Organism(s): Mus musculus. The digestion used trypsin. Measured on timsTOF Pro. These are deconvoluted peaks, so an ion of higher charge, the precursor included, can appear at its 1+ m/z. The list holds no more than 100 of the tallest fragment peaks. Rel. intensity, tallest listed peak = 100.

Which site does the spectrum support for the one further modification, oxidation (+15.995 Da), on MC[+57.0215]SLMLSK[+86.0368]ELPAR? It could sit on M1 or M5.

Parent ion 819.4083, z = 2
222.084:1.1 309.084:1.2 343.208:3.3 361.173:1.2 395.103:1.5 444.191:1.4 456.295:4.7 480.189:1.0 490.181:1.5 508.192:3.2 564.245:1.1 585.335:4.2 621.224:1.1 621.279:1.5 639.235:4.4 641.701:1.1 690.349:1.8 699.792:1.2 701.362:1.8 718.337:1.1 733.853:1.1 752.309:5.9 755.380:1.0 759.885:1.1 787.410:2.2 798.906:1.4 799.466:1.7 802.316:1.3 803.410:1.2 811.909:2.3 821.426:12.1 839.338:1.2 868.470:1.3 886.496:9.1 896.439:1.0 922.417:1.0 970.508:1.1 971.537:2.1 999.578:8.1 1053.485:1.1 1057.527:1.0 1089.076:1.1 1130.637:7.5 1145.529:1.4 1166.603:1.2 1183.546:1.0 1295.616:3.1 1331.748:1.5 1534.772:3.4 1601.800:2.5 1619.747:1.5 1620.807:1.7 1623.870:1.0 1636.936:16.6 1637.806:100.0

The site is M1, that is, M[+15.9949]C[+57.0215]SLMLSK[+86.0368]ELPAR. The ion evidence from b3 at 395.103, b4 at 508.192 and y9 at 1130.637 matches a modified M1 and not a modification on M5.

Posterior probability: 90%
Annotation: 343.208 y3; 456.295 y4; 585.335 y5; 799.466 y6; 886.496 y7; 999.578 y8; 1130.637 y9; 395.103 b3; 508.192 b4; 639.235 b5; 752.309 b6; 839.338 b7; 1053.485 b8; 1295.616 b10; 444.191 b4-CH4SO; 490.181 b4-H2O; 621.224 b5-H2O; 787.410 p-CH4SO^2; 1637.806 p